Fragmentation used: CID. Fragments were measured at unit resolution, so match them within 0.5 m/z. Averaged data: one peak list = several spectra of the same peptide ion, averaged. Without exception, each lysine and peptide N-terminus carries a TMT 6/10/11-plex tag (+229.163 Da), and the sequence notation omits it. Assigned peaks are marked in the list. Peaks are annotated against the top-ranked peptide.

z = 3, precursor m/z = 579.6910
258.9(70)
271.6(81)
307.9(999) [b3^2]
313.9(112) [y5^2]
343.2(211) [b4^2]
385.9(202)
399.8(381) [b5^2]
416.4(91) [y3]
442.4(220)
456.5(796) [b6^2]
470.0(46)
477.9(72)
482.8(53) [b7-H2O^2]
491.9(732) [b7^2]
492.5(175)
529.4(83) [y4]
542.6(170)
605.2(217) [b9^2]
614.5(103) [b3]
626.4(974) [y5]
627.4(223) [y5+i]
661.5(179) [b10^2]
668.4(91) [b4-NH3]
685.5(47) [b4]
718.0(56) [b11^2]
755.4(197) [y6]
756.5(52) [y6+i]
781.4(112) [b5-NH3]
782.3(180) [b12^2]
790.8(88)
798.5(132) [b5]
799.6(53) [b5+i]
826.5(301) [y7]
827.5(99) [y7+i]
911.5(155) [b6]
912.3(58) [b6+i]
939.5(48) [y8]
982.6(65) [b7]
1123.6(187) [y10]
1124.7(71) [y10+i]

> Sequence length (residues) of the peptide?
It has 13 residues.

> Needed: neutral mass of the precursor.
Result 1736.051 Da; calc: (m/z − 1.00728) × 3.

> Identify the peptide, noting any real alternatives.
RLDALLAEPLLQR - confident, 99%

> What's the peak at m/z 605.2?
What appears at m/z 605.2 is b9^2, namely the first 9 residues (RLDALLAEP), charge 2+.

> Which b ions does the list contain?
b3, b4, b5, b6, b7, b9, b10, b11 and b12.